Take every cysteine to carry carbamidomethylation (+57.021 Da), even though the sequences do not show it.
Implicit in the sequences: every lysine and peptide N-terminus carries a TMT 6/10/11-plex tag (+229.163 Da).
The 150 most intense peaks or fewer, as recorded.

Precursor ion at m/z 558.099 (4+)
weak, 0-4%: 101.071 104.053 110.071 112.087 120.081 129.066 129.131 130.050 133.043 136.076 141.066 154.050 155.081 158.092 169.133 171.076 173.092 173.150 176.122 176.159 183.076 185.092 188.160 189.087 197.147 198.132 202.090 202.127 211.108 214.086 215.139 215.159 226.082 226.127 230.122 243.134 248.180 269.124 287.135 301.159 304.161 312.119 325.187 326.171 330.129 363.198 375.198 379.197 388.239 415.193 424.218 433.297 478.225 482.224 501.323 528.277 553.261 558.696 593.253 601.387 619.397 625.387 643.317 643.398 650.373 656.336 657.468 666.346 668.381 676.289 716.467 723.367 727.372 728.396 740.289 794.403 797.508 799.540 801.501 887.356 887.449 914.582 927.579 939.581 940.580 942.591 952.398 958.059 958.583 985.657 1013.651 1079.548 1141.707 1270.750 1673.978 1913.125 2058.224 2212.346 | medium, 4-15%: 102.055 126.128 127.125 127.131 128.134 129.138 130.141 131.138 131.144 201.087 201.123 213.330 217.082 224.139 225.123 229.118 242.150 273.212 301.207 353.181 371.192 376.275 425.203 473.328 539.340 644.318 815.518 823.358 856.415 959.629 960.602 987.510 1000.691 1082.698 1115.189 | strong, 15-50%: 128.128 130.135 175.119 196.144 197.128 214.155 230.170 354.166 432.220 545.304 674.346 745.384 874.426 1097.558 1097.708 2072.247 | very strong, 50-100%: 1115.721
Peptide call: AKAANVQEPEKK - fairly high, 90%
Mods: only the fixed ones
Molecular formula: C88[13C]16H177N21[15N]4O27
Matched intensity: 22%
Bond coverage: 6 of 11
Source protein: Ribosomal RNA processing protein 1 homolog A (RRP1, P56182)
Species: Homo sapiens
Observed mass: 2228.367 Da
Order taken from the database: K2-N5, P9-K11
Labelled peaks: 128.128 -> reporter ion | 230.170 -> tag ion | 130.135 -> reporter ion | 1115.189 -> p++ | 102.055 -> immonium E | 126.128 -> reporter ion | 131.138 -> reporter ion | 129.138 -> reporter ion | 128.134 -> reporter ion | 127.125 -> reporter ion | 127.131 -> reporter ion | 376.275 -> y(1) | 130.141 -> reporter ion | 301.207 -> b(1) | 131.144 -> reporter ion | 959.629 -> y(4) | 273.212 -> a(1) | 101.071 -> immonium Q | 914.582 -> b(5) | 1270.750 -> b(8) | 1141.707 -> b(7) | 1013.651 -> b(6) | 985.657 -> a(6) | 129.131 -> reporter ion

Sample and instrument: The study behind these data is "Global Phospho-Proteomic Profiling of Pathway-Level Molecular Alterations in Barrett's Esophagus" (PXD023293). The sample comes from Homo sapiens. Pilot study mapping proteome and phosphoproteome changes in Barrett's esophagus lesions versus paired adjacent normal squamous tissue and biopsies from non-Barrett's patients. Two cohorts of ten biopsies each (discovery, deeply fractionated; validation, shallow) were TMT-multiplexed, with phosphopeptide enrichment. Proteolysis: trypsin. Which instrument? Q Exactive HF-X. The software merged each recognised isotope cluster into one peak at charge 1.